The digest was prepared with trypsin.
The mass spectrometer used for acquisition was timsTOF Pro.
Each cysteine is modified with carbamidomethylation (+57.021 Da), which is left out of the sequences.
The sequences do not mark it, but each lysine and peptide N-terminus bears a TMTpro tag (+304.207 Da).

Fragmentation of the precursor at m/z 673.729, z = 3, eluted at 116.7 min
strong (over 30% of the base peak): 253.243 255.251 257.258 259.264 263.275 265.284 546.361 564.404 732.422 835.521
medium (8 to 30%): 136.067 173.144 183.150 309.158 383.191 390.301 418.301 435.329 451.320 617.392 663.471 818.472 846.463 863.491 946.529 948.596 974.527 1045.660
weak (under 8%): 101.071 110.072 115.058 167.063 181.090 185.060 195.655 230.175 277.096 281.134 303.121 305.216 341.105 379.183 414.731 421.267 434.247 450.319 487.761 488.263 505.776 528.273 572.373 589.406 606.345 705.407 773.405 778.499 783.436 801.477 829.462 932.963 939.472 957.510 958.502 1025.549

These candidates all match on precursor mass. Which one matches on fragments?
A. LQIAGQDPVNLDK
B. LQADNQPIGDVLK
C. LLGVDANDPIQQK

B, that is, LQADNQPIGDVLK. Ion types: b and y; matched: 3 for A, 13 for B and 2 for C.

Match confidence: 0.99
What each peak is:
| m/z | ion |
|---|---|
| 451.320 | y_1 |
| 564.404 | y_2 |
| 663.471 | y_3 |
| 778.499 | y_4 |
| 835.521 | y_5 |
| 948.596 | y_6 |
| 1045.660 | y_7 |
| 418.301 | b_1 |
| 546.361 | b_2 |
| 617.392 | b_3 |
| 732.422 | b_4 |
| 846.463 | b_5 |
| 974.527 | b_6 |
| 390.301 | a_1 |
| 589.406 | a_3 |
| 818.472 | a_5 |
| 946.529 | a_6 |
| 383.191 | internal PIGD |
| 101.071 | immonium Q |
| 305.216 | tag ion |